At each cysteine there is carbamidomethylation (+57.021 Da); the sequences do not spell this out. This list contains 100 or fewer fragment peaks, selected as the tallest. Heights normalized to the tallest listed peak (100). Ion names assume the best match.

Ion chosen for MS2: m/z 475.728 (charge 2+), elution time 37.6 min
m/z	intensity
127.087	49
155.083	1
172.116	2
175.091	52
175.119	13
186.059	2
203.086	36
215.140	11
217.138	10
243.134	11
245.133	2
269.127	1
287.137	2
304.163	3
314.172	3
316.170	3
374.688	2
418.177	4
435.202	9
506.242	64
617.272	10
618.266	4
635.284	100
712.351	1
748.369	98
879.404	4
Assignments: 175.119: y1 +R | 304.163: y2 +E | 435.202: y3 +M | 506.242: y4 +A | 635.284: y5 +E | 748.369: y6 +I | 374.688: y6++ | 879.404: y7 +M | 203.086: b2 +AM | 316.170: b3 +I | 287.137: y2-NH3 | 418.177: y3-NH3 | 617.272: y5-H2O | 175.091: a2 | 215.140: int IE-CO | 217.138: int MI-CO | 243.134: int IE | 245.133: int MI | 314.172: int IEA
Likeliest peptide: AMIEAMER
ID confidence: 0.99
Modified residues: none; Monoisotopic mass: 949.4361 Da; Matched intensity: 88%

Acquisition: The sample analysed here came from Homo sapiens. The peptides come from proteins digested with trypsin. The spectra were recorded with HCD fragmentation.